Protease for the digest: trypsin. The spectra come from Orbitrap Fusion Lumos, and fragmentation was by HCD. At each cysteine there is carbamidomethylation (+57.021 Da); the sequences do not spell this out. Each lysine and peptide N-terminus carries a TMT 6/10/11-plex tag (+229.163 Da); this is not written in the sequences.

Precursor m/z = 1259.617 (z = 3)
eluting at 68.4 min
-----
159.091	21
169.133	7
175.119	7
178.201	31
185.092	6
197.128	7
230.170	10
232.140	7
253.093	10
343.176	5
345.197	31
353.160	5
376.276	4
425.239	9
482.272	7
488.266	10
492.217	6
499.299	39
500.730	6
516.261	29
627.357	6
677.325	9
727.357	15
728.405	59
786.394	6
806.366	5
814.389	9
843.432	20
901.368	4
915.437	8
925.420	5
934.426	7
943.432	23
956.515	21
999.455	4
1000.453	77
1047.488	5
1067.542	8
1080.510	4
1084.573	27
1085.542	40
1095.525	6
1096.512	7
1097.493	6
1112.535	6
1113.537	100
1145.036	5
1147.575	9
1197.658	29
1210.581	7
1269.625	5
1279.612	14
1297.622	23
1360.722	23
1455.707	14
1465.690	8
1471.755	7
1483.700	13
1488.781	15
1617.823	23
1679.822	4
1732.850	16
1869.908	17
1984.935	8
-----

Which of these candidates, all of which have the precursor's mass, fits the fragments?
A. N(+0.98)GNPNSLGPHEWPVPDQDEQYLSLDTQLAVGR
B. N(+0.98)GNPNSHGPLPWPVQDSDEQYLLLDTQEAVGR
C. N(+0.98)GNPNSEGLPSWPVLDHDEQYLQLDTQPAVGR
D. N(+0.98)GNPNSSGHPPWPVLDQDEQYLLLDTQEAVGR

N(+0.98)GNPNSEGLPSWPVLDHDEQYLQLDTQPAVGR, candidate C.

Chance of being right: 99%
What each peak is: y1 at 175.12, y2 at 232.14, y5 at 499.30, y6 at 627.36, y7 at 728.41, y8 at 843.43, y9 at 956.52, y10 at 1084.57, y11 at 1197.66, y12 at 1360.72, y13 at 1488.78, y14 at 1617.82, y15 at 1732.85, y16 at 1869.91, y17 at 1984.94, y20++ at 1147.58, b1 at 345.20, b3 at 516.26, b5 at 727.36, b6 at 814.39, b7 at 943.43, b8 at 1000.45, b9 at 1113.54, b10 at 1210.58, b11 at 1297.62, b12 at 1483.70, b14 at 1679.82, b18++ at 1080.51, b19++ at 1145.04, y5-NH3 at 482.27, y10-NH3 at 1067.54, y13-NH3 at 1471.76, b7-H2O at 925.42, b9-H2O at 1095.53, b9-NH3 at 1096.51, b11-H2O at 1279.61, b12-H2O at 1465.69, a3 at 488.27, a6 at 786.39, a7 at 915.44, a9 at 1085.54, a11 at 1269.63, a12 at 1455.71, internal-PV-CO at 169.13, internal-PS at 185.09, internal-PV at 197.13, internal-DH at 253.09, internal-PVLD at 425.24, internal-PVLDHD at 677.33, imm(W) at 159.09, intact tag at 230.17